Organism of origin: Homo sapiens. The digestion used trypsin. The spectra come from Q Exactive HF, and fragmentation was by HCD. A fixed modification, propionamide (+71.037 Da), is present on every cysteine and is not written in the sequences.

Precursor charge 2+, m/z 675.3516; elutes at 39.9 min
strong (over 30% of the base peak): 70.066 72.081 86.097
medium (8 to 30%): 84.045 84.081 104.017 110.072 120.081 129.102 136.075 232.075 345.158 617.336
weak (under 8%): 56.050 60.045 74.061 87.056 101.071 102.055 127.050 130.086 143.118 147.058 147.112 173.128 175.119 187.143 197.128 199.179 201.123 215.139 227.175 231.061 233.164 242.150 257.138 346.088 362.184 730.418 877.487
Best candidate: CGLQFLGNIASR
Est. probability: 99%
PTMs: only the fixed ones; Molecular formula: C58H96N18O17S; Error: -2.6 ppm; Share of listed intensity explained: 48%; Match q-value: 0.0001; Protein match: Ataxin-10 (ATXN10, Q9UBB4); Protein positions: 134-145; Protein's organism: Homo sapiens; Precursor neutral mass: 1348.689 Da; Stretches of unproven order: C1-G2, G7-S11
Peak assignments: {"imm. L/I": 86.097, "imm. F": 120.081, "b2": 232.075, "b3": 345.158, "imm. Q-NH3": 84.045, "y6": 617.336, "imm. Q": 101.071, "y1": 175.119, "y7": 730.418, "y8": 877.487, "internal-LQ": 242.150, "imm. N": 87.056, "imm. S": 60.045, "a1": 147.058}